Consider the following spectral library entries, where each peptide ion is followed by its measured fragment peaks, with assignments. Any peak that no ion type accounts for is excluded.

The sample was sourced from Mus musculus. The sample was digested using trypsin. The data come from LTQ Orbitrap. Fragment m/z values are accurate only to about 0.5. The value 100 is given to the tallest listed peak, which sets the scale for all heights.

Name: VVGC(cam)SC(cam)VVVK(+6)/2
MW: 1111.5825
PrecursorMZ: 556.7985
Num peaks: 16
171.3 4 a2
199.1 8 b2
252.3 4 y2
351.2 3 y3
416.1 3 b4
457.7 6 y8++
507.2 9 y9++
547.7 32 prec-H2O++
610.4 3 y5
663.2 2 b6
697.4 13 y6
762.2 3 b7
857.4 4 y7
861.2 5 b8
914.3 100 y8
960.5 7 b9
Match confidence: 99%